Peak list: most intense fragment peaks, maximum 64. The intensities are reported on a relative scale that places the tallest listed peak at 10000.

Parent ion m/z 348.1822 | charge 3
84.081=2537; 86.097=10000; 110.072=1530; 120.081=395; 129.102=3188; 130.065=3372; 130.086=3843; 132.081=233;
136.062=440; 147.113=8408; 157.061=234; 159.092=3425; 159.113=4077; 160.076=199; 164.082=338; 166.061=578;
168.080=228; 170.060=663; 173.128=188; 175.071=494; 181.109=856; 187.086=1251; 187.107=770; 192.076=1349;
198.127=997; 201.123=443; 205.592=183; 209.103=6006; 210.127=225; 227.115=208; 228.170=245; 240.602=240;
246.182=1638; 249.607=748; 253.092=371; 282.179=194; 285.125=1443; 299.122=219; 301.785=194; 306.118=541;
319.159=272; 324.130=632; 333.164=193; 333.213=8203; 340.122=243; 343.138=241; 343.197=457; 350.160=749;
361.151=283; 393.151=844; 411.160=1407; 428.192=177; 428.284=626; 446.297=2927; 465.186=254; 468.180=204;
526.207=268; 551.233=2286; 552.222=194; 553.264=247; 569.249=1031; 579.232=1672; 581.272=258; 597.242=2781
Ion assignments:
- 84.081: imm. K-17
- 86.097: imm. L/I
- 110.072: imm. H
- 129.102: y1-18
- 130.086: y1-17
- 147.113: y1
- 159.092: imm. W
- 159.113: internal-SV-28
- 173.128: internal-LS-28
- 181.109: a2
- 187.107: internal-SV
- 201.123: internal-LS
- 209.103: b2
- 228.170: y2-18
- 246.182: y2
- 253.092: internal-HN[Deamidated]
- 299.122: b5^2
- 306.118: b3-18
- 324.130: b3
- 333.213: y3
- 393.151: b4-18
- 411.160: b4
- 428.284: y4-18
- 446.297: y4
- 526.207: internal-HN[Deamidated]SW
- 569.249: a5
- 579.232: b5-18
- 597.242: b5
Plausible peptides:
1. AHN[Deamidated]SWLSVK (0.99)
Theoretical neutral mass: 1041.5243 Da; Precursor mass error: +0.4 ppm; Intensity explained: 77%; Protein: MSC1 protein (SMACR_07332, A0A8S8ZCX6); Protein positions: 117-125; Protein's organism: Sordaria macrospora; Order taken from the database: A1-H2

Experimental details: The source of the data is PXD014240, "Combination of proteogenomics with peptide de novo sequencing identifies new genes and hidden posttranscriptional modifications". Sample origin: Sordaria macrospora. Sample conditions: strain: R19027 (wild type); genotype: wild type; genome: PRJNA391581; material: mycelium; time: 7 days; medium: BMM liquid medium; method: trypsin digestion, pH 8. Enzyme used for proteolysis: trypsin.